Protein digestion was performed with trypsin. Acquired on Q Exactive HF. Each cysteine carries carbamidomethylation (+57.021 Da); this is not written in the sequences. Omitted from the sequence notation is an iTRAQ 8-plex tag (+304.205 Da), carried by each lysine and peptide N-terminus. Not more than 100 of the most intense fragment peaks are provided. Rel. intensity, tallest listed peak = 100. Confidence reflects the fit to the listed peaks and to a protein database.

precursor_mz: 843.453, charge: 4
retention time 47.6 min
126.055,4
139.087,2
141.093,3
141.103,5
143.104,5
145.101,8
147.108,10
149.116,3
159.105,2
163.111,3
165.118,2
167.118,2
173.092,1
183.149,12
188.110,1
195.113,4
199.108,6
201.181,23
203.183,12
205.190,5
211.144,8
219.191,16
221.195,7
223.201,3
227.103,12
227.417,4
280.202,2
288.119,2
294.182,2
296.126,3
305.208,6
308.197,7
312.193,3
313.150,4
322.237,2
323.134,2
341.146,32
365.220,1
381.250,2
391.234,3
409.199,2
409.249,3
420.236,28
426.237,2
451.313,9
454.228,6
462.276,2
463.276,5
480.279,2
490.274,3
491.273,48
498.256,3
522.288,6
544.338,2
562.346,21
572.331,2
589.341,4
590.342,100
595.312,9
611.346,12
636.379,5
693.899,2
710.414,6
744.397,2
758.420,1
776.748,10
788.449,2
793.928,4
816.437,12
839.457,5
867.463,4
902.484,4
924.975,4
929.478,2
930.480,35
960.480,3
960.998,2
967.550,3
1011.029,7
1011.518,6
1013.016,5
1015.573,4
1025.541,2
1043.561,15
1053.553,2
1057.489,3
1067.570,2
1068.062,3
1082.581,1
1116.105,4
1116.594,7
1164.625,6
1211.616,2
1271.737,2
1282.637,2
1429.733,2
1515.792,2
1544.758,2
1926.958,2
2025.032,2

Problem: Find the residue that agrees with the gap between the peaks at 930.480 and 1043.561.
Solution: Gap of 113.081 observed, consistent with residue mass 113.084 for leucine or isoleucine (L/I).

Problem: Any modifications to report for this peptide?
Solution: No.

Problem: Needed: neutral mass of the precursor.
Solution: By the relation M = (m/z − 1.00728) × 4, M is 3369.783 Da.

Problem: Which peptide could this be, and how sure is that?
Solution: DAVPENLPPLTADFAEDKEVCK
P(correct): 99%
Next best: -

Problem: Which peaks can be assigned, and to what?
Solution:
m/z 451.31: y1
m/z 611.35: y2
m/z 710.41: y3
m/z 839.46: y4
m/z 1271.74: y5
m/z 636.38: y5^2+
m/z 693.90: y6^2+
m/z 758.42: y7^2+
m/z 793.93: y8^2+
m/z 867.46: y9^2+
m/z 924.98: y10^2+
m/z 1011.03: y12^2+
m/z 1067.57: y13^2+
m/z 1116.11: y14^2+
m/z 744.40: y14^3+
m/z 1164.63: y15^2+
m/z 776.75: y15^3+
m/z 420.24: b1
m/z 491.27: b2
m/z 590.34: b3
m/z 816.44: b5
m/z 930.48: b6
m/z 1043.56: b7
m/z 572.33: b3-18
m/z 1025.54: b7-18
m/z 463.28: a2
m/z 562.35: a3
m/z 902.48: a6
m/z 1015.57: a7
m/z 167.12: internal PP-28
m/z 173.09: internal TA
m/z 183.15: internal LP-28
m/z 195.11: internal PP
m/z 199.11: internal PE-28
m/z 211.14: internal LP
m/z 227.10: internal PE
m/z 288.12: internal TAD
m/z 308.20: internal LPP
m/z 323.13: internal PEN-18
m/z 341.15: internal PEN
m/z 454.23: internal PENL
m/z 480.28: internal PPLTA
m/z 498.26: internal PLTAD

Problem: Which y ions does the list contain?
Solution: y1, y2, y3, y4, y5, y6, y7, y8, y9, y10, y12, y13, y14 and y15.

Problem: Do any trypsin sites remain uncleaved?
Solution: 1, on the C-terminal side of K18.

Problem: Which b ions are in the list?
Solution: b1, b2, b3, b5, b6 and b7.